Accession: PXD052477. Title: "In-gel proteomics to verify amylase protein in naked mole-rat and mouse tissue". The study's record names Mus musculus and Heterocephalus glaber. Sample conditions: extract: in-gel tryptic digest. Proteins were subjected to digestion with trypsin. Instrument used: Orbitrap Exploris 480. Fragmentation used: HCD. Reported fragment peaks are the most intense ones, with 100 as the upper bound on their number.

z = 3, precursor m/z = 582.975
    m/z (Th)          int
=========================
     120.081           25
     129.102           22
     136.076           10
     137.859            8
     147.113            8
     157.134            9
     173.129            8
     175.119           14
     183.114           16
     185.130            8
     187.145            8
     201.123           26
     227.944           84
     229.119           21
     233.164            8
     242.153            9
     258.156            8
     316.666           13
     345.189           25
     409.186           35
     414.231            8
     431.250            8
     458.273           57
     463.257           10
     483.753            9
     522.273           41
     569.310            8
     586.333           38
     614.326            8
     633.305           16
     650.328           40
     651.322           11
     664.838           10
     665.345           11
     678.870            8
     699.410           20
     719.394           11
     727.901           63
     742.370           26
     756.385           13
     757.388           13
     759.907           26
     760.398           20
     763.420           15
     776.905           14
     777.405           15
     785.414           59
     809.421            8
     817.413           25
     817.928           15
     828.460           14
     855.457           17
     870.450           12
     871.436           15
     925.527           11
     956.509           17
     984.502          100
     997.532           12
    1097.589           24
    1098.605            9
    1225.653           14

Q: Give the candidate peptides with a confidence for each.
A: LDVERELELQISM[Oxidation]R
Reliability: 0.99

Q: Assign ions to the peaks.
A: 175.119 -> y1+; 201.123 -> a2+; 229.119 -> b2+; 258.156 -> y2-CH4SO+; 316.666 -> y5-H2O++; 345.189 -> y3-CH4SO+; 409.186 -> y3+; 458.273 -> y4-CH4SO+; 483.753 -> b8-H2O++; 522.273 -> y4+; 586.333 -> y5-CH4SO+; 633.305 -> y5-NH3+; 650.328 -> y5+; 727.901 -> y12-CH4SO++; 742.370 -> b6+; 759.907 -> y12++; 763.420 -> y6+; 785.414 -> y13-CH4SO++; 817.413 -> y13++; 828.460 -> y7-CH4SO+; 855.457 -> b7+; 956.509 -> a8+; 984.502 -> b8+; 1097.589 -> b9+; 1225.653 -> b10+

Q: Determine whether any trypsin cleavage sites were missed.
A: Uncut after R5; total 1.

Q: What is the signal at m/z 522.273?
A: It is y4+ at m/z 522.273: the last 4 residues (ISMR), charge 1+.